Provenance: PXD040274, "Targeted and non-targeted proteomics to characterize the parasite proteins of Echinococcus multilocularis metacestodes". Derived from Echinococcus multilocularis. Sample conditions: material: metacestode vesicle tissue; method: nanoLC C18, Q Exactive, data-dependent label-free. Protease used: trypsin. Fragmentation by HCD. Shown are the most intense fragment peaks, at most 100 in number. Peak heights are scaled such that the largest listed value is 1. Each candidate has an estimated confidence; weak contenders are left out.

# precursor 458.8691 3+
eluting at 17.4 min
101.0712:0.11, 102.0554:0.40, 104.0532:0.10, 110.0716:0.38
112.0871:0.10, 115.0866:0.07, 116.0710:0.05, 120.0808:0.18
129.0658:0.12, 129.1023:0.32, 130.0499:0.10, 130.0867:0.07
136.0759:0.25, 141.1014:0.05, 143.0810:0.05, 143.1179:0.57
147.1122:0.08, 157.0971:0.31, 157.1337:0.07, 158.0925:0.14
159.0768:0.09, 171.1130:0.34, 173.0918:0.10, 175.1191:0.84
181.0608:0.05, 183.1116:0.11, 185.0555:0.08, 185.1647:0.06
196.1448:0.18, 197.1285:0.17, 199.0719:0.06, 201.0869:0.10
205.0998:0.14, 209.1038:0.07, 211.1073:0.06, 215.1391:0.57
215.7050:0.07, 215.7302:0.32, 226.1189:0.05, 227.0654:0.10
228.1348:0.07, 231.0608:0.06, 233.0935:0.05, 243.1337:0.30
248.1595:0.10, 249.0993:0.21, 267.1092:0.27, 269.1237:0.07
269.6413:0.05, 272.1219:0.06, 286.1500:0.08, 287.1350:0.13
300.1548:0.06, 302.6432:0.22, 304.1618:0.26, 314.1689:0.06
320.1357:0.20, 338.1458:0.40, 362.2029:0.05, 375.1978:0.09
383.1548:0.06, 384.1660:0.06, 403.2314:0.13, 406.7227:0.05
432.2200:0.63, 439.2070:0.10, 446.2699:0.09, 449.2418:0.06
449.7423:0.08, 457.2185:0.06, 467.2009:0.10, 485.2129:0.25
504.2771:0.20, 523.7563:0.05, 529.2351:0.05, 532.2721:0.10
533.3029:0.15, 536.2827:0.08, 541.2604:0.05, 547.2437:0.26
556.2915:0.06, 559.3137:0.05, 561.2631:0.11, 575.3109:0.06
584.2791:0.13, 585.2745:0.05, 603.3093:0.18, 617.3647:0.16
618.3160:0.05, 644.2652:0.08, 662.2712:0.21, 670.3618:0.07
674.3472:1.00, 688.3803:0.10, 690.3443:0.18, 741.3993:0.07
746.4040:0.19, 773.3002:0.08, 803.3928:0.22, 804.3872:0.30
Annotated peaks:
- 175.1191: y1 +R
- 304.1618: y2 +E
- 375.1978: y3 +A
- 432.2200: y4 +G
- 547.2437: y5 +D
- 662.2712: y6 +D
- 267.1092: b2 +EH
- 338.1458: b3 +A
- 485.2129: b4 +F
- 584.2791: b5 +V
- 158.0925: y1-NH3
- 286.1500: y2-H2O
- 287.1350: y2-NH3
- 529.2351: y5-H2O
- 644.2652: y6-H2O
- 773.3002: y7-H2O
- 249.0993: b2-H2O
- 320.1357: b3-H2O
- 467.2009: b4-H2O
- 102.0554: a1
- 457.2185: a4
- 110.0716: immonium H
- 112.0871: immonium R-NH3
- 120.0808: immonium F
Top hit: EHAFVEDDGAER, almost certain, 99%
Elemental formula: C57H83N17O23
Monoisotopic mass: 1373.5848 Da
Precursor error: +0.5 ppm
Matched intensity: 35%
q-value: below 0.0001
Protein: Actin protein 10 (EmuJ_000151250, A0A087VZQ1)
Protein positions: 168-179
Organism: Echinococcus multilocularis
Observed mass: 1373.585 Da
Order not fixed by the main ion series: E1-H2
Looks chimeric with: AVELAANTK (2+, m/z 458.76): y1 147.1122, b2 171.1130, y2 248.1595, b3 300.1548, y3 362.2029, y5 504.2771, y6 617.3647, y7 746.4040